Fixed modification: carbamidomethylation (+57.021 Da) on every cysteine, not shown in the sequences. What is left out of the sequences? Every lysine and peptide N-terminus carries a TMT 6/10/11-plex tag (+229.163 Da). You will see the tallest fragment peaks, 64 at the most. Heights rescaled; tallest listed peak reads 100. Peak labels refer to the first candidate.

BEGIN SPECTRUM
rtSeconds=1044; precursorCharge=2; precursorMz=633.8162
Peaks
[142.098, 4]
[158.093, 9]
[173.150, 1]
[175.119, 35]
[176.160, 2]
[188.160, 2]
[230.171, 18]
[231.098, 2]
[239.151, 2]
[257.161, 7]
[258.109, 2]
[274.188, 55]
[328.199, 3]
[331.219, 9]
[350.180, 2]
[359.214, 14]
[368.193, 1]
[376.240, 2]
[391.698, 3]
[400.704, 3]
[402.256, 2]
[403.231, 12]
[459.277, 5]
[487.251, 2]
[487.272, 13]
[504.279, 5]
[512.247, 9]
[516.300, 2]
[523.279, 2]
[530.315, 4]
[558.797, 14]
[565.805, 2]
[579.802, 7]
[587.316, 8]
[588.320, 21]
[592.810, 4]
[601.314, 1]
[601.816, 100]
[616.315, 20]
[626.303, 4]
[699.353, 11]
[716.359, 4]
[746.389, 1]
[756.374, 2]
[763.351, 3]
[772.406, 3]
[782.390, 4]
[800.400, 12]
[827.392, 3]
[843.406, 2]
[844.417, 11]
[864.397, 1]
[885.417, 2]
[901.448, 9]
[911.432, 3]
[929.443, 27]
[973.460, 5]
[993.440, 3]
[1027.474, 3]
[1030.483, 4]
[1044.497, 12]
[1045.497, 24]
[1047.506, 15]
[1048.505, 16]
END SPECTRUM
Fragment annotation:
* 175.12 = y1 +R
* 274.19 = y2 +V
* 403.23 = y3 +E
* 504.28 = y4 +T
* 359.21 = b1 +E
* 487.27 = b2 +Q
* 616.32 = b3 +E
* 763.35 = b4 +M[Oxidation]
* 864.40 = b5 +T
* 993.44 = b6 +E
* 158.09 = y1-NH3
* 257.16 = y2-NH3
* 487.25 = y4-NH3
* 587.32 = y5-CH4SO
* 716.36 = y6-CH4SO
* 844.42 = y7-CH4SO
* 699.35 = b4-CH4SO
* 800.40 = b5-CH4SO
* 929.44 = b6-CH4SO
* 331.22 = a1
* 459.28 = a2
* 588.32 = a3
* 601.82 = prec-CH4SO 2+
* 230.17 = cleaved tag
Peptide call: EQEM[Oxidation]TEVR (prob. 0.99)
Molecular formula: C48[13C]4H88N13[15N]O20S
Error: +4.3 ppm
Intensity explained: 68%
Bonds covered: 7 of 7
Organism: Mus musculus
Order taken from the database: none

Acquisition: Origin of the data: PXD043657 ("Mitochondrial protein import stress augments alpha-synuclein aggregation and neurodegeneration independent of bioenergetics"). Source organism: Mus musculus. Conditions of this sample: material: spinal cord, Triton X-100 insoluble fraction; extract: 0.5% Triton X-100 insoluble fraction. The sample was digested using trypsin. Instrument = Orbitrap Fusion Lumos.